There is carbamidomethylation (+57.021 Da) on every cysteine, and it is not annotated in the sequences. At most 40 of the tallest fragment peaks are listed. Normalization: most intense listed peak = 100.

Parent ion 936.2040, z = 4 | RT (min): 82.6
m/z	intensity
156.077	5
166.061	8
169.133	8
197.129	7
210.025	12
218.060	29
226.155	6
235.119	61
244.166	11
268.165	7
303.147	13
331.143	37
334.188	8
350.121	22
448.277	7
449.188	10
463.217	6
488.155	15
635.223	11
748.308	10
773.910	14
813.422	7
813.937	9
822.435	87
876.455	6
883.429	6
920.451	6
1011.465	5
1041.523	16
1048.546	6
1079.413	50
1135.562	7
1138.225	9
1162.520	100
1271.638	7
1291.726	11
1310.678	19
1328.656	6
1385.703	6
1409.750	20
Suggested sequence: CGIPVASQCIDGTLSTPECFKEPGKMEYTLKPK
Certainty: 60%
Competing matches: something unlisted - 40%
Precursor neutral mass: 3740.787 Da
Annotation:
| m/z | ion |
|---|---|
| 218.060 | b2+ |
| 226.155 | y2-H2O+ |
| 244.166 | y2+ |
| 303.147 | a3+ |
| 331.143 | b3+ |
| 1041.523 | y17++ |
| 1135.562 | y19++ |
| 1328.656 | y23++ |

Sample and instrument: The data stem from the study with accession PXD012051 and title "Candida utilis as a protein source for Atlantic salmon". Sample: Salmo salar. The sample: material: blood plasma. The sample was digested using trypsin. For these measurements the instrument was Q Exactive.